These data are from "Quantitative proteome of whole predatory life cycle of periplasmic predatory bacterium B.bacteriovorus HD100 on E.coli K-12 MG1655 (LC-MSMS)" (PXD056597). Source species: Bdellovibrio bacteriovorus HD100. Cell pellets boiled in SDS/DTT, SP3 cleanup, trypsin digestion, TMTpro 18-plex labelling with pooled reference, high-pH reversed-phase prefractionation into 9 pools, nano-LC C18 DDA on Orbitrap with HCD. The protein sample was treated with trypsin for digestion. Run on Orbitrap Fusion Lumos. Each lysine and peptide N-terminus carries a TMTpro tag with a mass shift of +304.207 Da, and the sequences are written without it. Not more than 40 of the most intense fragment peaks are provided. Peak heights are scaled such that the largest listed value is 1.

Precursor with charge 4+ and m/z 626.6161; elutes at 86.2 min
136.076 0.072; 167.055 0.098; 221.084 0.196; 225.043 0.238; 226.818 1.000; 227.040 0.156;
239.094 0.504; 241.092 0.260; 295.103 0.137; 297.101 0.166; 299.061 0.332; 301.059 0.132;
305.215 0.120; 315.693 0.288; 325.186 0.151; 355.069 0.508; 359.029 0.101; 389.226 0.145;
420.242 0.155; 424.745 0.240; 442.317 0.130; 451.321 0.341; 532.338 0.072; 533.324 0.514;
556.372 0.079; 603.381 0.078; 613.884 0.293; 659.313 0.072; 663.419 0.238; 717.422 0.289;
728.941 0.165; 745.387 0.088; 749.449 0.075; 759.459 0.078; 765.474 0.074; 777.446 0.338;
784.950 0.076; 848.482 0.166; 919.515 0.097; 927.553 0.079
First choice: DLPFAAQMVDDLKK
Match confidence: firm, 99%
Competing matches: -
PTMs: only the fixed ones
Elemental formula: C95[13C]21H190N20[15N]6O31S
Matched intensity: 33%
Backbone bonds with an ion: 11 of 13
Protein: Polysaccharide chain length determinant N-terminal domain-containing protein (Bd3280, Q6MI89)
Species: Bdellovibrio bacteriovorus
Annotated peaks:
- 533.32: b2
- 451.32: y1
- 777.45: b4
- 613.88: y5^2+
- 663.42: y6^2+
- 848.48: b5
- 728.94: y7^2+
- 420.24: b1
- 442.32: y2^2+
- 305.22: cleaved tag
- 919.52: b6
- 556.37: y4^2+
- 749.45: a4